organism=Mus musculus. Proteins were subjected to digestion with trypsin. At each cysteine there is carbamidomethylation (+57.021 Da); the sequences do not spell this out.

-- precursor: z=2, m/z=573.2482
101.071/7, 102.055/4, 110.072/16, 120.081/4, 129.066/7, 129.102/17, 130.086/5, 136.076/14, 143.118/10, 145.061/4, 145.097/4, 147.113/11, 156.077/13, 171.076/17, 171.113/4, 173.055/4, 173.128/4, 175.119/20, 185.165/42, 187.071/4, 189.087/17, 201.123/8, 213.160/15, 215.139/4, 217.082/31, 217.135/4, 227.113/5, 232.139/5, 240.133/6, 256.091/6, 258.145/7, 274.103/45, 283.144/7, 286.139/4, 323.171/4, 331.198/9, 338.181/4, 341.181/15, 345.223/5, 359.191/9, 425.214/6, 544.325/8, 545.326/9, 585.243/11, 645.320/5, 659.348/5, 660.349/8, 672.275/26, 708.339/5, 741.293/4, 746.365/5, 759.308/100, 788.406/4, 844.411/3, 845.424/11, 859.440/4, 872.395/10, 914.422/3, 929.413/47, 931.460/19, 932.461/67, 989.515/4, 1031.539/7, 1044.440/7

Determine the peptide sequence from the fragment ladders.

From precursor m/z 573.2482 and charge 2+, the neutral mass comes to 1144.482 Da.

y series, C-terminal end first, starting from the mass of water plus a proton (19.018):
y1 175.119: +156.101 = R
y2 338.181: +163.062 = Y
y3 425.214: +87.033 = S
y4 585.243: +160.029 = C(+57.02)
y5 672.275: +87.032 = S
y6 759.308: +87.033 = S
y7 872.395: +113.087 = L/I
y8 929.413: +57.018 = G
y9 1044.440: +115.027 = D
Beyond the last y ion, up to the whole peptide (MH+): 101.05 = T

Starting from a proton (1.007), the b series reads from the N-terminus:
b2 217.082: +216.075 = a gap that could be D + T, or E + S
b3 274.103: +57.021 = G

This spectrum was matched to TDGLSSCSYR, which has a computed mass of 1144.482 Da. Note that the steps do not separate L from I.

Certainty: firm, 99%
Peak labels: {"imm. Y": 136.08, "internal GL-CO": 143.12, "internal DG-CO": 145.06, "internal GL": 171.11, "internal DG": 173.06, "internal LS-CO": 173.13, "y1": 175.12, "a2": 189.09, "internal LS": 201.12, "b2": 217.08, "internal GLS-H2O": 240.13, "b3-H2O": 256.09, "internal GLS": 258.15, "b3": 274.10, "internal DGL": 286.14, "y2": 338.18, "y3": 425.21, "y4": 585.24, "y5": 672.28, "y6-H2O": 741.29, "y6": 759.31, "y7": 872.40, "y8": 929.41, "y9": 1044.44}